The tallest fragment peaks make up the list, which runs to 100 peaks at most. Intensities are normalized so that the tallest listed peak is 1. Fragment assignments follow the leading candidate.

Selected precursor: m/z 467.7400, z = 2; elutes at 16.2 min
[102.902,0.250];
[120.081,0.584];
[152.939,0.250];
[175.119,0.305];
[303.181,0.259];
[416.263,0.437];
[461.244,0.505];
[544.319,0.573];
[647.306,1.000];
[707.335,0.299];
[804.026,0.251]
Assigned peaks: 120.081 imm F; 175.119 y1+; 303.181 y3+; 416.263 y4+; 544.319 y6+
Leading candidate: ENFGALAGR (very high)
Mods: none
Theoretical neutral mass: 933.4668 Da
Mass error: -1.5 ppm
Intensity explained: 46%
Backbone bonds with an ion: 4 of 8
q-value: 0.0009
Protein match: Ornithine carbamoyltransferase (argF, A0A4P9CCQ4)
Species: Eubacterium maltosivorans
Precursor neutral mass: 933.465 Da
Stretches of unproven order: E1-F3, G4-A5, A7-G8

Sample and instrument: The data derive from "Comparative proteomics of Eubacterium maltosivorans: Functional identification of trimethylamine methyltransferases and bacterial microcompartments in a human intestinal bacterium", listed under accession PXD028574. Origin (species): Eubacterium maltosivorans. Recorded for this sample: material: cells; medium: basal medium with 2.5 g/L peptone and 2.5 g/L yeast extract; time: late exponential phase. Proteins were cut into peptides with trypsin. MS/MS on Orbitrap Exploris 480, fragmentation by HCD.